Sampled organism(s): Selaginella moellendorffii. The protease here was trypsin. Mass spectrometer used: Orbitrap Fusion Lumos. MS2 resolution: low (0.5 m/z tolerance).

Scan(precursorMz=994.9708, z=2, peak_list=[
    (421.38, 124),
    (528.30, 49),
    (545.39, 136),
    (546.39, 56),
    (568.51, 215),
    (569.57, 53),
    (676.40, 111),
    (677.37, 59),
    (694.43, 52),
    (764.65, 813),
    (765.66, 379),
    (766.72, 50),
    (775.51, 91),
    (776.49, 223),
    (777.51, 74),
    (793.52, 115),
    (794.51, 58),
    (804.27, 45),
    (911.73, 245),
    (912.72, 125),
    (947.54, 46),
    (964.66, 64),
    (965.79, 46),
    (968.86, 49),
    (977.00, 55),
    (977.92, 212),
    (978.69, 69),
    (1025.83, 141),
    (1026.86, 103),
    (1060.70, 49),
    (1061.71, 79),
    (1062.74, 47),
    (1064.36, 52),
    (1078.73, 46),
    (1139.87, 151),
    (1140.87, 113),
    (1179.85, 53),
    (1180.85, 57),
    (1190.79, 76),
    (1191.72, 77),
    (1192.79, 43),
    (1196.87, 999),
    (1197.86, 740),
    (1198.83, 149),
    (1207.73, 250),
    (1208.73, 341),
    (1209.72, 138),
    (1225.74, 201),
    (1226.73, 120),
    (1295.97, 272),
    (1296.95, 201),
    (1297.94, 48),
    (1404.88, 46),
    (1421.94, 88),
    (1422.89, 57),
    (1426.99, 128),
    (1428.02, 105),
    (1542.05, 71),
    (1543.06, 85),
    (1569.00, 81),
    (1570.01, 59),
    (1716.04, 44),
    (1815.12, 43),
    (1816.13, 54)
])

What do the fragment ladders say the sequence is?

In neutral form, the 2+ precursor at m/z 994.9708 has a mass of 1987.927 Da.

Here is the y series, read from the C-terminus and starting from water plus a proton (19.018):
y ion 421.38: +402.36 = unidentified residues
y ion 568.51: +147.13 = F
y ion 764.65: +196.14 = possibly P + V (order not shown)
y ion 911.73: +147.08 = F
y ion 1025.83: +114.10 = N
y ion 1139.87: +114.04 = N
y ion 1196.87: +57.00 = G
y ion 1295.97: +99.10 = V
y ion 1426.99: +131.02 = M
y ion 1542.05: +115.06 = D
Delta mass, final y ion to intact peptide (MH+): 446.88 = unidentified residues

b series, read from the N-terminus, beginning at a proton (1.007):
b ion 694.43: +693.42 = unidentified residues
b ion 793.52: +99.09 = V
b ion 964.66: +171.14 = possibly G + N (order not shown)
b ion 1078.73: +114.07 = N
b ion 1225.74: +147.01 = F
b ion 1421.94: +196.20 = possibly P + V (order not shown)
b ion 1569.00: +147.06 = F
b ion 1716.04: +147.04 = F
b ion 1815.12: +99.08 = V
From the last b ion up to MH+ less water: 155.80 = R

Combined: (446.88 Da)DMVGNNF(196.20 Da)FFVR. These steps give only the mass of each gap.

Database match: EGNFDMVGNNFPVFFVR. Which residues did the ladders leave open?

Gap 446.88 -> EGNF (447.175)
Gap 196.20 -> PV (196.121)
Total: 1987.925 Da calculated, 1987.927 Da from the precursor.

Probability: 99%
Annotation: 421.38 is y3, 568.51 is y4, 764.65 is y6, 911.73 is y7, 1025.83 is y8, 1139.87 is y9, 1196.87 is y10, 1295.97 is y11, 1426.99 is y12, 1542.05 is y13, 694.43 is b6, 793.52 is b7, 964.66 is b9, 1078.73 is b10, 1225.74 is b11, 1421.94 is b13, 1569.00 is b14, 1716.04 is b15, 1815.12 is b16, 1179.85 is y10-NH3, 545.39 is b5-H2O, 676.40 is b6-H2O, 775.51 is b7-H2O, 776.49 is b7-NH3, 947.54 is b9-NH3, 1060.70 is b10-H2O, 1061.71 is b10-NH3, 1207.73 is b11-H2O, 1208.73 is b11-NH3, 1404.88 is b13-NH3, 569.57 is y4 isotope, 765.66 is y6 isotope, 777.51 is b7-NH3 isotope, 794.51 is b7 isotope, 912.72 is y7 isotope, 965.79 is b9 isotope, 1026.86 is y8 isotope, 1062.74 is b10-NH3 isotope, 1140.87 is y9 isotope, 1197.86 is y10 isotope, 1209.72 is b11-NH3 isotope, 1226.73 is b11 isotope, 1296.95 is y11 isotope, 1422.89 is b13 isotope, 1428.02 is y12 isotope, 1570.01 is b14 isotope, 1816.13 is b16 isotope